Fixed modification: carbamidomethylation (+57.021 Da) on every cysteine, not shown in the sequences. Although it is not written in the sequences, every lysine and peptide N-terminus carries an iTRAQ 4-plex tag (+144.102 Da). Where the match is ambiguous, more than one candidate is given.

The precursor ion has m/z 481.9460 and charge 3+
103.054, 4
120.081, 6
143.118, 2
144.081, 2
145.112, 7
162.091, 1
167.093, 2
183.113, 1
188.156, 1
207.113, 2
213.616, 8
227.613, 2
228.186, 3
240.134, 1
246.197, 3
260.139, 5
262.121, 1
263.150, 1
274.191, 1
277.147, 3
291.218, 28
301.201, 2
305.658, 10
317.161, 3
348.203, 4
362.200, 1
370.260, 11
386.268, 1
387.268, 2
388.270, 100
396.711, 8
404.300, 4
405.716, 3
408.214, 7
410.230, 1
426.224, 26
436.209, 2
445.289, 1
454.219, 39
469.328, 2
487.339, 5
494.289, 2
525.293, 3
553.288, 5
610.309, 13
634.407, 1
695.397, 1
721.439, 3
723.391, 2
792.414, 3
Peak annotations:
| m/z | ion |
|---|---|
| 291.218 | y1+ +K |
| 388.270 | y2+ +P |
| 487.339 | y3+ +V |
| 634.407 | y4+ +F |
| 721.439 | y5+ +S |
| 260.139 | b1+ +N[Deamidated] |
| 317.161 | b2+ +G |
| 454.219 | b3+ +H |
| 227.613 | b3++ |
| 553.288 | b4+ +V |
| 277.147 | b4++ |
| 610.309 | b5+ +G |
| 305.658 | b5++ |
| 723.391 | b6+ +I |
| 362.200 | b6++ |
| 405.716 | b7++ +S |
| 274.191 | y1-NH3+ |
| 370.260 | y2-H2O+ |
| 469.328 | y3-H2O+ |
| 436.209 | b3-H2O+ |
| 792.414 | b7-H2O+ |
| 396.711 | b7-H2O++ |
| 426.224 | a3+ |
| 525.293 | a4+ |
| 695.397 | a6+ |
| 120.081 | immonium F |
Possible identities:
1. N[Deamidated]GHVGISFVPK | confident, 99%
PTMs: deamidation on N1 | Formula: C61[13C]6H106N16[15N]2O17 | Matched intensity: 82% | Cleavages seen: 10 of 10 | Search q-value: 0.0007 | Protein: Filamin-A (FLNA, P21333) | Position in protein: 2004-2014 | Measured neutral mass: 1442.816 Da | Residues the ladder does not order: none

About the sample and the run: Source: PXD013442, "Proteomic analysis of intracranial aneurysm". The sample derives from Homo sapiens. Sample details: material: brain vessel tissue; groups in itraq mix: control and three intracranial aneurysm subgroups (pooled). Digestion protease: trypsin. Instrument: LTQ Orbitrap; fragmentation: HCD.